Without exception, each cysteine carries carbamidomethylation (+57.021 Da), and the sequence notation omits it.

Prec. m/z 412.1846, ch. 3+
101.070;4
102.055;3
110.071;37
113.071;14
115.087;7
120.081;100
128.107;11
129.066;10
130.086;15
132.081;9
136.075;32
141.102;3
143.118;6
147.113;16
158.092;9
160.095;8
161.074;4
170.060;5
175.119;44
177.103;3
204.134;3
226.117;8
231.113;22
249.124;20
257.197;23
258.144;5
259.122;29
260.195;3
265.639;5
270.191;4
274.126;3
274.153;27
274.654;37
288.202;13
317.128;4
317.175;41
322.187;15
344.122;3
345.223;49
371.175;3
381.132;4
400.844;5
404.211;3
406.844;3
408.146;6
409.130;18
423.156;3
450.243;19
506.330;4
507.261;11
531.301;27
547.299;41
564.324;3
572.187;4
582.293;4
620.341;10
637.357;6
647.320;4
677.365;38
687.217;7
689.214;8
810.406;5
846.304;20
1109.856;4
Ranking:
1. QCHYDWGLR (98%)
Molecular formula: C54H75N17O15S | Calculated mass: 1233.5349 Da | Bond coverage: 4 of 8 | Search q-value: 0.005
What each peak is: 101.07 a1 | 110.07 immonium H | 136.08 immonium Y | 158.09 y1-17 | 175.12 y1 | 270.19 y2-18 | 288.20 y2 | 345.22 y3 | 408.15 b3-18 | 409.13 b3-17 | 531.30 y4 | 572.19 b4-17 | 687.22 b5-17

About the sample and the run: Sample origin: Drosophila melanogaster. Recorded for this sample: strain: w1118; material: sperm from seminal vesicles; time: 7 days old; medium: cornmeal medium. The protease here was trypsin. The instrument in this experiment was Q Exactive.